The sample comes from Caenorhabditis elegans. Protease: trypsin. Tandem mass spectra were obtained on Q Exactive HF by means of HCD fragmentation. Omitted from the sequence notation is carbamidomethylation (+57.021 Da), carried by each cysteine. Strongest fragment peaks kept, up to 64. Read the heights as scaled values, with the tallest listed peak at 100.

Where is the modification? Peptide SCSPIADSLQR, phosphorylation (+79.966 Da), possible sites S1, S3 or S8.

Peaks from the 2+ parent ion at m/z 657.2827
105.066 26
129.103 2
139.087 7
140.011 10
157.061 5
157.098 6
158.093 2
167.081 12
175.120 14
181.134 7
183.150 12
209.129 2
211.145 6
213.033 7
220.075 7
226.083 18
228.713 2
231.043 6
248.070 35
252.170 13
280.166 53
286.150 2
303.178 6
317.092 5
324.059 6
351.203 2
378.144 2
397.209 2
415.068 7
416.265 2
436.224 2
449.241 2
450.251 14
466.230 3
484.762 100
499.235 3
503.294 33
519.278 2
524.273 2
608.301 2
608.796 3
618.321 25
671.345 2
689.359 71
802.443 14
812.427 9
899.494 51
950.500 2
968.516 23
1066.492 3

SCS[+79.9663]PIADSLQR, with S3 as the site. The ion evidence from b2 at 248.070 and y9 at 1066.492 matches a modified S3 and not a modification on S1. Evidence: y4 at 503.294, y6 at 689.359 and y8 at 899.494. Fits S3. Does not fit S8.

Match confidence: almost certain, 99%
Assigned peaks: y1-NH3 158.093; y1 175.120; int(PI-CO) 183.150; int(PI) 211.145; a2 220.075; b2 248.070; y2-NH3 286.150; y2 303.178; b3-H3PO4 317.092; int(S[+79.9663]PI) 378.144; int(PIAD) 397.209; b3 415.068; y3 416.265; y8^2+ 450.251; y9-H3PO4^2+ 484.762; y4 503.294; y5 618.321; y6-H2O 671.345; y6 689.359; y7 802.443; y8 899.494; y9-H3PO4 968.516; y9 1066.492